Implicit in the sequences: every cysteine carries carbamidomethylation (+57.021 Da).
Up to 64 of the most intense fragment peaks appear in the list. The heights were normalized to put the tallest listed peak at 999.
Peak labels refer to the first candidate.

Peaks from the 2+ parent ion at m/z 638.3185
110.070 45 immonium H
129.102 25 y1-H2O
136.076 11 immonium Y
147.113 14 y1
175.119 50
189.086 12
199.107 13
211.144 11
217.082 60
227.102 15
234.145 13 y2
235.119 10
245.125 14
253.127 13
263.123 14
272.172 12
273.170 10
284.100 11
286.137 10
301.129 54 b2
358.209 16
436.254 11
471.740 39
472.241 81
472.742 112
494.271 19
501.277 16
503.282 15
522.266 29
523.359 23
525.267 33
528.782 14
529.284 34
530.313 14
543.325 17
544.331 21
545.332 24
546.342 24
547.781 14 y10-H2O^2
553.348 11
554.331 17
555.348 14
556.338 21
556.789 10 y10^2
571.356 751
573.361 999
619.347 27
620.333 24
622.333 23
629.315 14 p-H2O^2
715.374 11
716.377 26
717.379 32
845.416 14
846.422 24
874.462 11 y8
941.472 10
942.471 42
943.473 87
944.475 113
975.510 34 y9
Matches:
- YHTLANNVESK, fair

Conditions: Sample source (organism): Saccharomyces cerevisiae. The sample: material: affinity-purified protein complexes from cell lysate; medium: YPD rich medium; time: grown to OD600 1.0; extract: anti-FLAG or IgG bead affinity purification, on-bead trypsin digest. Proteins were proteolysed with trypsin. Precursors were fragmented using HCD; instrument: Q Exactive HF.